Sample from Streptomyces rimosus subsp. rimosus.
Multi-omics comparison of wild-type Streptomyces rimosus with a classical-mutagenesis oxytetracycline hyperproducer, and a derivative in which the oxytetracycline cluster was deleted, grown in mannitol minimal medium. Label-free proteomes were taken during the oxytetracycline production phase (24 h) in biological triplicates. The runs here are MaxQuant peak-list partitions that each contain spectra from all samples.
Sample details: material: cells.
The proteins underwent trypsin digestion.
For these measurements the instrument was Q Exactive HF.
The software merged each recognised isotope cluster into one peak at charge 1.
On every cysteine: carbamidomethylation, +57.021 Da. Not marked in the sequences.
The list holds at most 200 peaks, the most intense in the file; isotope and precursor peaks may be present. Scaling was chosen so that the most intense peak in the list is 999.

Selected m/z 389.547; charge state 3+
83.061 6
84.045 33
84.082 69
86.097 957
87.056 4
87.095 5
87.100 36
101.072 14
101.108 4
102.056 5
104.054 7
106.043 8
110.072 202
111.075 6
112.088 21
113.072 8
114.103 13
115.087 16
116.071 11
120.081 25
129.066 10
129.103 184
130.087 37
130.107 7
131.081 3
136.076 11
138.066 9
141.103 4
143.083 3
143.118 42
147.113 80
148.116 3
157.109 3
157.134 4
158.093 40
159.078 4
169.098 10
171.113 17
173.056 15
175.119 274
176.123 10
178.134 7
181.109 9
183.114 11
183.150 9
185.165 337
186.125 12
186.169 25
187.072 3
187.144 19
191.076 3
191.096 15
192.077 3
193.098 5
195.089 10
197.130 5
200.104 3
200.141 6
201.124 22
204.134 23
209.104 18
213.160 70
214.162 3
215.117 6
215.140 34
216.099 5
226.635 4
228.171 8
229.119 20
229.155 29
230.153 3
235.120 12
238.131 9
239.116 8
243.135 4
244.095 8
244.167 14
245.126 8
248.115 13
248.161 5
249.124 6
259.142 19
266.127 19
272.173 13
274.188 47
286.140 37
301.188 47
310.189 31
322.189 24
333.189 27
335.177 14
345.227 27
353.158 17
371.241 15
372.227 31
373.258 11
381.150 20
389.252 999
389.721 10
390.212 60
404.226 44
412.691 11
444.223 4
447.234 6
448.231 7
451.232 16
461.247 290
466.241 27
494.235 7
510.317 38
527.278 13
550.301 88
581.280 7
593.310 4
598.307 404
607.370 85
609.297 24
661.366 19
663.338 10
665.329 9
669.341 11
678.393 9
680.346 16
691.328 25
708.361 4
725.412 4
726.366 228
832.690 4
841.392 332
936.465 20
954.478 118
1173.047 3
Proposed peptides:
- IVIDGAHGAASR	near certain
Mods: none | Chemical formula: C49H83N17O16 | Monoisotopic mass: 1165.6204 Da | Explained intensity: 59% | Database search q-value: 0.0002 | Source protein: Phosphoglucosamine mutase (glmM, A0ABY3Z3M7) | Protein's organism: Streptomyces rimosus
Peak identities:
Imm-L/I 86.097
Imm-L/I iso1 87.100
int(GA-28) 101.072
Imm-H 110.072
Imm-H iso1 111.075
Imm-R-17 112.088
int(AA-28) 115.087
int(GA) 129.066
int(AS-28) 131.081
int(AA) 143.083
y1-18 157.109
y1-17 158.093
int(AS) 159.078
int(DG) 173.056
y1 175.119
y1 iso1 176.123
int(AH-28) 181.109
a2 185.165
a2 iso1 186.169
int(HG) 195.089
int(GAA) 200.104
int(ID-28) 201.124
int(AH) 209.104
b2 213.160
b2 iso1 214.162
int(ID) 229.119
int(DGA) 244.095
y2-17 245.126
int(GAH) 266.127
int(IDG) 286.140
y3 333.189
y7^2 335.177
int(DGAH) 381.150
y4 404.226
y9-17^2 412.691
y5-17 444.223
y5 461.247
y11^2 527.278
y6-17 581.280
y6 598.307
y7 669.341
y8-18 708.361
y8 726.366
y9 841.392
y10-18 936.465
y10 954.478